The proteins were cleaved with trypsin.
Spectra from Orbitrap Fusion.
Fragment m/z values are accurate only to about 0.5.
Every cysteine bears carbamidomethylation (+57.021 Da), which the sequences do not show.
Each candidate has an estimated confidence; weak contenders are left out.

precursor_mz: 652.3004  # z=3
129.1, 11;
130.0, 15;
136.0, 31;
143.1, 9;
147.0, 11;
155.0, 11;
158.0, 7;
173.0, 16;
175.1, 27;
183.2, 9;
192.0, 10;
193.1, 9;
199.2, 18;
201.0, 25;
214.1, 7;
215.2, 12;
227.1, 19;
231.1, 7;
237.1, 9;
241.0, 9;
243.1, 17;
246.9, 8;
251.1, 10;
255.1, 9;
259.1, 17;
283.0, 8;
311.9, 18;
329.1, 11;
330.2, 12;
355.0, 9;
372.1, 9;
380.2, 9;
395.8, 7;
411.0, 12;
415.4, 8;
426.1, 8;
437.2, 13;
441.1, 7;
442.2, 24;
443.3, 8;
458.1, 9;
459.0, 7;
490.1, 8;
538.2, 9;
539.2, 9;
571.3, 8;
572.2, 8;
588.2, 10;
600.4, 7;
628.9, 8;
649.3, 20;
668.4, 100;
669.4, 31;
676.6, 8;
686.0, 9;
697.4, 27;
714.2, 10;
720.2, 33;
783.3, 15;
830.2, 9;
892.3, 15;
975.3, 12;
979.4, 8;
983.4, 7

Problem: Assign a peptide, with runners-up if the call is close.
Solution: LEEEAEEAAAEDPEIGPR - confident

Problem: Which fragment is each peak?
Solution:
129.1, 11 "?";
130.0, 15 "?";
136.0, 31 "?";
143.1, 9 "?";
147.0, 11 "?";
155.0, 11 "?";
158.0, 7 "?";
173.0, 16 "?";
175.1, 27 "y1+";
183.2, 9 "?";
192.0, 10 "?";
193.1, 9 "?";
199.2, 18 "?";
201.0, 25 "?";
214.1, 7 "?";
215.2, 12 "?";
227.1, 19 "?";
231.1, 7 "?";
237.1, 9 "?";
241.0, 9 "?";
243.1, 17 "b2+";
246.9, 8 "?";
251.1, 10 "?";
255.1, 9 "?";
259.1, 17 "?";
283.0, 8 "?";
311.9, 18 "?";
329.1, 11 "y3+";
330.2, 12 "?";
355.0, 9 "?";
372.1, 9 "b3+";
380.2, 9 "?";
395.8, 7 "?";
411.0, 12 "?";
415.4, 8 "?";
426.1, 8 "?";
437.2, 13 "?";
441.1, 7 "?";
442.2, 24 "y4+";
443.3, 8 "y4+ M+1";
458.1, 9 "?";
459.0, 7 "?";
490.1, 8 "?";
538.2, 9 "?";
539.2, 9 "?";
571.3, 8 "y5+";
572.2, 8 "b5+";
588.2, 10 "?";
600.4, 7 "?";
628.9, 8 "?";
649.3, 20 "?";
668.4, 100 "y6+";
669.4, 31 "y6+ M+1";
676.6, 8 "?";
686.0, 9 "?";
697.4, 27 "?";
714.2, 10 "?";
720.2, 33 "?";
783.3, 15 "y7+";
830.2, 9 "?";
892.3, 15 "?";
975.3, 12 "?";
979.4, 8 "?";
983.4, 7 "y9+"

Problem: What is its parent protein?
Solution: ArfGAP with GTPase domain, ankyrin repeat and PH domain 1 (Agap1, A0A8I6AWZ3), residues 305 to 322.

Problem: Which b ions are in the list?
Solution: b2, b3 and b5.

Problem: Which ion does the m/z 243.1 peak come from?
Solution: The annotation at m/z 243.1 is b2+, which stands for the first 2 residues (LE), charge 1+.

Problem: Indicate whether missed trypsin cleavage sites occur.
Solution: The peptide contains none.